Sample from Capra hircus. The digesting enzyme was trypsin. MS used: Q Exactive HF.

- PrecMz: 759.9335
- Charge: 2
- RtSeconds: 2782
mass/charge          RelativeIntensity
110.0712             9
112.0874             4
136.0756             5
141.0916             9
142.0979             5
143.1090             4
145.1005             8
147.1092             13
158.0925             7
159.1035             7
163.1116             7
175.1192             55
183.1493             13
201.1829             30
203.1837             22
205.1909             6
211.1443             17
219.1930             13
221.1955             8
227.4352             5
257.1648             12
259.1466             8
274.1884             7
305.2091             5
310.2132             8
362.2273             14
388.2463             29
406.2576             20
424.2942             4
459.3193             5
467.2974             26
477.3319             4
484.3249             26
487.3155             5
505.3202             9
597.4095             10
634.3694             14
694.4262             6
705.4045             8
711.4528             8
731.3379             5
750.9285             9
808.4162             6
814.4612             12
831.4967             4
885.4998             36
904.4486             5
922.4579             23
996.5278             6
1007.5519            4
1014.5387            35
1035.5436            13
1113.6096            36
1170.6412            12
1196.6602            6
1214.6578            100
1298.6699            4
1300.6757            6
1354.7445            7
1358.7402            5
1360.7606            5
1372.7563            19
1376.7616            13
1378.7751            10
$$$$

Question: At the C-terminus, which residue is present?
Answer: Arginine, R.

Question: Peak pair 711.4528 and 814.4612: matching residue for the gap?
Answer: Between the peaks lies a gap of 103.0084, matching cysteine (C), for which the residue mass is 103.0092.

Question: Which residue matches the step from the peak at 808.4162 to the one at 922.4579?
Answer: The residue mass of asparagine (N) is 114.0429, which matches the gap of 114.0417.

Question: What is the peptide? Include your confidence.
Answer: [iTRAQ8plex]-TVEACNLPIVR
Conf.: 99%

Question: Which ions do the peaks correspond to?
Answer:
imm R-NH3: 112.0874
y1-NH3: 158.0925
y1: 175.1192
internal-LP-CO: 183.1493
internal-LP: 211.1443
y2-NH3: 257.1648
y2: 274.1884
internal-PIV: 310.2132
b1: 406.2576
y4-NH3: 467.2974
a2: 477.3319
y4: 484.3249
b2-H2O: 487.3155
y5: 597.4095
b3: 634.3694
y6-NH3: 694.4262
b4: 705.4045
y6: 711.4528
parent-H2O++: 750.9285
b5: 808.4162
y7: 814.4612
y8: 885.4998
b6-H2O: 904.4486
b6: 922.4579
y9-H2O: 996.5278
a7: 1007.5519
y9: 1014.5387
b7: 1035.5436
y10: 1113.6096

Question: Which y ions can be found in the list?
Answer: y1, y2, y4, y5, y6, y7, y8, y9 and y10.

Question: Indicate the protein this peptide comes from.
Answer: Protein AMBP (AMBP, A0A8C2QU99), residues 283 to 293.